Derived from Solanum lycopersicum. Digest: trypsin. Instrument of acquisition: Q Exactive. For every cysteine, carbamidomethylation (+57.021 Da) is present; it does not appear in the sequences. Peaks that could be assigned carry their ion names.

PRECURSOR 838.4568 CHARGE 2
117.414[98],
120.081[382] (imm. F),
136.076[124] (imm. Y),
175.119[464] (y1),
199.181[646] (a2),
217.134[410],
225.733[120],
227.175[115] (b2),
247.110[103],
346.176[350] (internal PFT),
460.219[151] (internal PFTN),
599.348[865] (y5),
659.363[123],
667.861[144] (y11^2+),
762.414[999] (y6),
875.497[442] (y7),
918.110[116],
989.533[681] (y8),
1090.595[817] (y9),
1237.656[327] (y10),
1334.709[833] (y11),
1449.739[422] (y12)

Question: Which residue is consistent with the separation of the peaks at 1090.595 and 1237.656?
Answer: A difference of 147.061 is observed; it matches phenylalanine (F), residue mass 147.068.

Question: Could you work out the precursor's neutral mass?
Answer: Take the m/z, subtract 1.00728, multiply what remains by 2, and you get 1674.899 Da.

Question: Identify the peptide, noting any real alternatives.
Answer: LIDPFTNIYPVLDR
Confidence: 0.99
Also possible: none close

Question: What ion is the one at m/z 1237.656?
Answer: The ion at m/z 1237.656 is y10, corresponding to the last 10 residues (FTNIYPVLDR), charge 1+.

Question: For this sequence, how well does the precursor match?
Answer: The m/z calculates to 838.4563, so the error is +0.6 ppm.